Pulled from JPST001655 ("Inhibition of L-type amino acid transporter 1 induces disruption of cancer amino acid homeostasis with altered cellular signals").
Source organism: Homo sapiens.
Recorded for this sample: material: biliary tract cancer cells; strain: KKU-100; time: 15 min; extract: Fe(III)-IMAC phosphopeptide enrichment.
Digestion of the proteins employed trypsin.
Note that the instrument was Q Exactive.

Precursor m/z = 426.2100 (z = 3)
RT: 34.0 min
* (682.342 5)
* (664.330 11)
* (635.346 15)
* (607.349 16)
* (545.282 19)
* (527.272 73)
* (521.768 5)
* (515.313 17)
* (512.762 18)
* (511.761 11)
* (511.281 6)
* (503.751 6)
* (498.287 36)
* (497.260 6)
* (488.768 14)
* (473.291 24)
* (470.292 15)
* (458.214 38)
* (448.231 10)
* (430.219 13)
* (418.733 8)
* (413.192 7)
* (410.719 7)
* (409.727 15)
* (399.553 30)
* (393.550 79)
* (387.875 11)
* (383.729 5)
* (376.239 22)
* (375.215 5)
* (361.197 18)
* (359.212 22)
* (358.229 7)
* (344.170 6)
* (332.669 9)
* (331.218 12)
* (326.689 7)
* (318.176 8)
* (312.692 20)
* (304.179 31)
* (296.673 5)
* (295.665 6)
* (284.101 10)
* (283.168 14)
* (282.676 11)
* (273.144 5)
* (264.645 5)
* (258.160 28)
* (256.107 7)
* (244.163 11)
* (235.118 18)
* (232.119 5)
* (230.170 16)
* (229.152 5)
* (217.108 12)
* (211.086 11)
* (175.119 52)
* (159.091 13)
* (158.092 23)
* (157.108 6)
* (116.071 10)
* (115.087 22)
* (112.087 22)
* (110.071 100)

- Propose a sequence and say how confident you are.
  [TMT6plex]-ERHPS[Phospho]WR
Certainty: confident
Other possibilities: -

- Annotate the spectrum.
  110.071 Imm-H | 112.087 Imm-R-NH3 | 157.108 y1-H2O | 158.092 y1-NH3 | 159.091 Imm-W | 175.119 y1 | 230.170 cleaved tag | 235.118 HP internal | 258.160 b2++ | 318.176 b3-NH3++ | 326.689 b3++ | 331.218 a1 | 332.669 y5-H3PO4++ | 344.170 y2-NH3 | 359.212 b1 | 361.197 y2 | 375.215 b4++ | 393.550 precursor-H3PO4+++ | 409.727 b5-H3PO4++ | 410.719 y6-H3PO4++ | 430.219 y3-H3PO4 | 498.287 b2-NH3 | 515.313 b2 | 527.272 y4-H3PO4 | 635.346 b3-NH3 | 664.330 y5-H3PO4

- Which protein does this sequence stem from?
  Eukaryotic translation initiation factor 4B (EIF4B, P23588), residues 402 to 408.

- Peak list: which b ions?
  b1, b2, b3 and b4.

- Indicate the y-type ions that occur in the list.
  y1 and y2.

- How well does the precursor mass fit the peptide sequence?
  The error is +0.4 ppm relative to the theoretical m/z of 426.2098.